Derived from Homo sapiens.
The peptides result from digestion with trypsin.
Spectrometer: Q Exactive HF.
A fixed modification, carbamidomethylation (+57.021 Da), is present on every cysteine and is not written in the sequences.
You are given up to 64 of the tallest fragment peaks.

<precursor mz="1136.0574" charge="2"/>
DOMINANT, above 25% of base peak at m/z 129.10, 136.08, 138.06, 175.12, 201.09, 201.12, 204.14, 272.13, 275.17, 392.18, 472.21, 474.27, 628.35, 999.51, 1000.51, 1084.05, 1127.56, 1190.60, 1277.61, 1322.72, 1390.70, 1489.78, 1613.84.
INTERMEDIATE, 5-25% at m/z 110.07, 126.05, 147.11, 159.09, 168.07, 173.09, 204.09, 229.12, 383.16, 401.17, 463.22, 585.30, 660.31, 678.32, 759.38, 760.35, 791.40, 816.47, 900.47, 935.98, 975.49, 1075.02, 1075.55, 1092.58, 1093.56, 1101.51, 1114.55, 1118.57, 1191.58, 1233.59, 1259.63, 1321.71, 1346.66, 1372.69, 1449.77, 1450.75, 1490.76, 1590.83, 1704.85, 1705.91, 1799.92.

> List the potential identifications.
AEAEAWYQ(deam)TKFETLQAQAGK [90%]

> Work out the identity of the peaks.
136.08 → immonium Y
201.09 → b2
1613.84 → y14
275.17 → y3
1000.51 → y17++
472.21 → b5
204.14 → y2
272.13 → b3
474.27 → y5
129.10 → y1-H2O
1127.56 → precursor-NH3++
147.11 → y1
1092.58 → y10
1075.55 → y10-NH3
935.98 → y16++
1321.71 → y12
1450.75 → y13
383.16 → b4-H2O
585.30 → y6-NH3
401.17 → b4
816.47 → y8
900.47 → y15++
173.09 → a2
1799.92 → y15
159.09 → immonium W

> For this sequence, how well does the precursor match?
Error in ppm: +6.5 (calculated m/z 1136.0500).

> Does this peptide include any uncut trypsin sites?
The count is 1, after K10.

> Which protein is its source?
Keratin, type II cytoskeletal 7 (KRT7, P08729), residues 277 to 296.